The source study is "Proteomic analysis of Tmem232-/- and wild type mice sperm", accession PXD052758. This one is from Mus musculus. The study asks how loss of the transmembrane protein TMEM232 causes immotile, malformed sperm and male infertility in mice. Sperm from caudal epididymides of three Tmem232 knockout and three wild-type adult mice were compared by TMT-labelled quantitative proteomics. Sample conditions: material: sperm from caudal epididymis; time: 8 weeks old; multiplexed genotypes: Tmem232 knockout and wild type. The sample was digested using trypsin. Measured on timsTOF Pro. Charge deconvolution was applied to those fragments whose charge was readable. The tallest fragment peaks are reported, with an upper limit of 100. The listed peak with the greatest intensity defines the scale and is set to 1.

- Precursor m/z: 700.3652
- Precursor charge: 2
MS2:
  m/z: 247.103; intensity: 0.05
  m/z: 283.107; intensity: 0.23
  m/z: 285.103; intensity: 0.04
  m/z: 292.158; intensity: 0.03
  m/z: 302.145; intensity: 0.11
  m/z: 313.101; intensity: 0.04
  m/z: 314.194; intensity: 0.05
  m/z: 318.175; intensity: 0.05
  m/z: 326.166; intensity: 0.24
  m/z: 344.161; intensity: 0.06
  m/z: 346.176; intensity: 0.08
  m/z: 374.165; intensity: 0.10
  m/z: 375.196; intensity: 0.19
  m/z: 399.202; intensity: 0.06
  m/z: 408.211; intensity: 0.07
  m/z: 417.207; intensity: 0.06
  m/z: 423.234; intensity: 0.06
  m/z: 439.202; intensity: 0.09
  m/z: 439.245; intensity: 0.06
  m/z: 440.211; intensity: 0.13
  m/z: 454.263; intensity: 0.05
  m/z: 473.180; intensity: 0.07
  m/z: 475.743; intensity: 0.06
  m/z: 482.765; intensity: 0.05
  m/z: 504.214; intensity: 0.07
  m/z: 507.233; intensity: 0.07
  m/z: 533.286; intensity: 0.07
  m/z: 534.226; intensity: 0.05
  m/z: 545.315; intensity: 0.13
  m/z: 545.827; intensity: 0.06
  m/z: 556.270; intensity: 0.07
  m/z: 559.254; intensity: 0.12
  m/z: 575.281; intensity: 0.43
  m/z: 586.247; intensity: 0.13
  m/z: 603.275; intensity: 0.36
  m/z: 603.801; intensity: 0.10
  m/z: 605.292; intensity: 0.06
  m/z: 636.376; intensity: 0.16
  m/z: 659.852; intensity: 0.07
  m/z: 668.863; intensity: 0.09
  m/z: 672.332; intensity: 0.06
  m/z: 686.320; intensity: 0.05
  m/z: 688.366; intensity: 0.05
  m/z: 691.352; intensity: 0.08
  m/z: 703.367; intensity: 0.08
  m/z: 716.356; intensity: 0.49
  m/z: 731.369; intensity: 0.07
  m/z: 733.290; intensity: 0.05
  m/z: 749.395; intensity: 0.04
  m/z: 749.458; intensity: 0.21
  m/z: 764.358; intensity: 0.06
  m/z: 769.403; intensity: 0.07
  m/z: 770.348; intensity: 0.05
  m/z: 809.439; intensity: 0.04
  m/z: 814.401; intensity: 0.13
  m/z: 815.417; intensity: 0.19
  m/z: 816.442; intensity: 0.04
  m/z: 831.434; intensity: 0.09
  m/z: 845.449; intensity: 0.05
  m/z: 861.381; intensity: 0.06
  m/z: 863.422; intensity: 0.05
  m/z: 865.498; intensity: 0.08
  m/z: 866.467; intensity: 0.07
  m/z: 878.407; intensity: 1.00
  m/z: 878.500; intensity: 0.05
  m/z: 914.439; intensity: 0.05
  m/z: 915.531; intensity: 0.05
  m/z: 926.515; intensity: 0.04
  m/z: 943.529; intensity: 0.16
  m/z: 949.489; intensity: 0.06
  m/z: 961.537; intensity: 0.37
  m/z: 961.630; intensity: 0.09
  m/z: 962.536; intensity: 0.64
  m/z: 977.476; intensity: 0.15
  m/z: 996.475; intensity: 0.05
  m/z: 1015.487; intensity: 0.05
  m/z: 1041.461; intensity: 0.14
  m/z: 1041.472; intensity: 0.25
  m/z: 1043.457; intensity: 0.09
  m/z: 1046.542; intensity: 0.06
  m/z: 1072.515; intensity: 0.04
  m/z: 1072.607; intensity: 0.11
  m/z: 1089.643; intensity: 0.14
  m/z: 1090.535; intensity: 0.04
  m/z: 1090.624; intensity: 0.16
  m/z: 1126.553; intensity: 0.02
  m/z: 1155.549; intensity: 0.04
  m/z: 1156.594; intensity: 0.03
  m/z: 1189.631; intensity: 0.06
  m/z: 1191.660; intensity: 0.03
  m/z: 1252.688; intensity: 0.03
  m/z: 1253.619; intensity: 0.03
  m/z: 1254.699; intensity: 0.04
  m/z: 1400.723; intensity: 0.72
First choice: M(+15.99)YKPDLNYIVK
Est. probability: 99%
PTMs: oxidation on M1
Monoisotopic mass: 1398.7217 Da
Matched intensity: 33%
From protein: Collagen alpha-5(VI) chain (Col6a5, A6H584)
Residues: 2174-2184
Observed mass: 1398.716 Da
Residues whose order the peaks leave open: P4-D5, I9-V10
Ions assigned:
- y5, 636.376
- y6, 749.458
- y8, 961.537
- y9, 1089.643
- y9^2+, 545.315
- y10, 1252.688
- b3, 439.202
- b6, 764.358
- b7, 878.407
- b8, 1041.472
- b10, 1253.619
- y8-H2O, 943.529
- y9-NH3, 1072.607
- b7-NH3, 861.381
- b8-CH4SO, 977.476
- b10-CH4SO, 1189.631
- a2, 283.107
- prec-H2O^2+, 691.352
- internal PDLNY, 603.275